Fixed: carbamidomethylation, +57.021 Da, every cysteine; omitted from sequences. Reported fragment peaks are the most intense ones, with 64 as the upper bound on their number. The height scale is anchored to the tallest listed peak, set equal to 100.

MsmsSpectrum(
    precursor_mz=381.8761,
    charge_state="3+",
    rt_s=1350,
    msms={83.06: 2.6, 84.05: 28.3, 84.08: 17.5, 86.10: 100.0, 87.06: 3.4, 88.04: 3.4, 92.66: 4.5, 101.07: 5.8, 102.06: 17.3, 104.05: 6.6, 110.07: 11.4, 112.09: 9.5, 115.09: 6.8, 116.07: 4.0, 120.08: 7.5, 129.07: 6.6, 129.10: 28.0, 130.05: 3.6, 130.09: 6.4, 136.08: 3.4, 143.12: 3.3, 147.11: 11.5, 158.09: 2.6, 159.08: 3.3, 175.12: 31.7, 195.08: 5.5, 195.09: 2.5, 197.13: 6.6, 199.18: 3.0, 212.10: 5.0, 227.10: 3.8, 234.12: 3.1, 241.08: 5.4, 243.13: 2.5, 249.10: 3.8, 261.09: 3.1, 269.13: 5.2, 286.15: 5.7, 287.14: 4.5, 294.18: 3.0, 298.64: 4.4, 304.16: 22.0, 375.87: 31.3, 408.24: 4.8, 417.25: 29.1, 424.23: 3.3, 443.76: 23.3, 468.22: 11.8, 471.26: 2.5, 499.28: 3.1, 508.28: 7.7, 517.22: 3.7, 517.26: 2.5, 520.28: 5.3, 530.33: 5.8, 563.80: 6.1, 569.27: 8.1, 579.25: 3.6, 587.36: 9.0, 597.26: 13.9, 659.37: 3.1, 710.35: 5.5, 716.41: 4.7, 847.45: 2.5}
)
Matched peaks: y1 175.12, y2 304.16, y3 417.25, y4 530.33, y5 659.37, y6++ 408.24, y7++ 443.76, y8++ 508.28, y1-NH3 158.09, y2-H2O 286.15, y2-NH3 287.14, y8-H2O++ 499.28, b2-NH3 241.08, b4-NH3 468.22, b4-H2O++ 234.12, b5-NH3 597.26, b5-H2O++ 298.64, b6-NH3 710.35, a1 101.07, precursor-H2O+++ 375.87, EL internal 243.13, imm(E-H2O) 84.05, imm(L/I) 86.10, imm(E) 102.06, imm(R-NH3) 112.09
Likeliest peptide: QEARELIER
Match confidence: near certain, 99%
Not ruled out: n/a
PTMs: none
Precursor error: +1.8 ppm
Intensity explained: 63%
Backbone bonds with an ion: 8 of 8
Order taken from the database: none

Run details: The sample was taken from Sparus aurata. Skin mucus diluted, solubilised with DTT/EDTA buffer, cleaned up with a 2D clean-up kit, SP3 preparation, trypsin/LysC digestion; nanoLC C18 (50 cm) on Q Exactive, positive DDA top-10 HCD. Sample details: material: skin mucus; treatment: hypoxia. Digested with trypsin. The spectra were recorded on Q Exactive.